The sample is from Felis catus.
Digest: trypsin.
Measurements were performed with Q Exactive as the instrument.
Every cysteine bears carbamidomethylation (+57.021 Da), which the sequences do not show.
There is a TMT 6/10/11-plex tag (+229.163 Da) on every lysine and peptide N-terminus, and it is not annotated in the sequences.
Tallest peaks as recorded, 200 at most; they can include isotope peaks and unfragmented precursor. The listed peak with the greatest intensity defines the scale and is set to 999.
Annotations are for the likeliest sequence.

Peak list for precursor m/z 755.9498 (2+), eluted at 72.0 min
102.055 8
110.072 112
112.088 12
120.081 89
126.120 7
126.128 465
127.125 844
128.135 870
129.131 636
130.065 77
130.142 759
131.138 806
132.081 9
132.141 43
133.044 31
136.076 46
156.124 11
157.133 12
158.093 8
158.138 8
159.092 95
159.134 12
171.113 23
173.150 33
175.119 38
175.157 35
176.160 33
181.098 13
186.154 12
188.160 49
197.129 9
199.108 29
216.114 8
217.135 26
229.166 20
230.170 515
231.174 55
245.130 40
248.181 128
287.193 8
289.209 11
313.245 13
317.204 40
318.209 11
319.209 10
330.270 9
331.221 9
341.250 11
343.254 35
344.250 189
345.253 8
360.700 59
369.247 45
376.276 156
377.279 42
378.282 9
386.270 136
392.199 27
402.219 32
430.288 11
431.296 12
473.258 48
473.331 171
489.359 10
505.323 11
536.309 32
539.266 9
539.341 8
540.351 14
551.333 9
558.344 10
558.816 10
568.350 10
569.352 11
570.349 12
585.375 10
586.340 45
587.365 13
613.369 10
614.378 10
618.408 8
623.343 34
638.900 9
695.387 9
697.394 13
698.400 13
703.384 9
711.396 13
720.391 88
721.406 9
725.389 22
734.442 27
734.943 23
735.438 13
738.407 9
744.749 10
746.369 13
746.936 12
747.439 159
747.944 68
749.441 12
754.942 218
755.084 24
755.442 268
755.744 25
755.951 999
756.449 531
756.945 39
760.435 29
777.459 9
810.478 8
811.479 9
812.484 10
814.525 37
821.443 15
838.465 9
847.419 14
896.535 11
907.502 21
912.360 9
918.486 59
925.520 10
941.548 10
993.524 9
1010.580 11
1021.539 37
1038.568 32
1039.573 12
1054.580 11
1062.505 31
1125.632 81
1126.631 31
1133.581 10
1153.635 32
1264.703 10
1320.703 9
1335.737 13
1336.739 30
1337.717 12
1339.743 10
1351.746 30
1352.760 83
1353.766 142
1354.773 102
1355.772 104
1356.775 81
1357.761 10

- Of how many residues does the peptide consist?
  8 residues long.

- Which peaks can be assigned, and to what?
  y1 376.276 | y2 473.331 | y3 587.365 | y4 734.442 | y7 1125.632 | b1 386.270 | b4 777.459 | b6 1038.568 | y3-NH3 570.349 | b3-NH3 613.369 | b4-NH3 760.435 | b5-NH3 907.502 | b6-NH3 1021.539 | a6 1010.580 | precursor-H2O²⁺ 746.936 | precursor-NH3²⁺ 747.439 | precursor²⁺ 755.951 | int(PFF) 392.199 | int(PFFF) 539.266 | imm R-NH3 112.088 | imm F 120.081 | intact tag 230.170 | reporter ion 126.120 | reporter ion 126.128 | reporter ion 127.125 | reporter ion 128.135 | reporter ion 129.131 | reporter ion 130.142 | reporter ion 131.138 | reporter ion+i 132.141 | intact tag+i 231.174 | y1+i 377.279 | y1+2i 378.282 | y4+i 735.438 | precursor-NH3²⁺+i 747.944 | precursor²⁺+i 756.449 | precursor²⁺+2i 756.945 | b6+i 1039.573 | y7+i 1126.631

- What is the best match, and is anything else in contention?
  RPFFFNPK [probable, 95%]

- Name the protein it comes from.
  Clusterin (CLU, A0ABI7ZKA1), residues 225 to 232.

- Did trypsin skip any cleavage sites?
  It has none.

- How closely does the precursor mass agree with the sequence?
  -0.8 ppm, based on a calculated m/z of 755.9504.

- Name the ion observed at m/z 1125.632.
  You are looking at y7 at m/z 1125.632, which corresponds to the last 7 residues (PFFFNPK), charge 1+.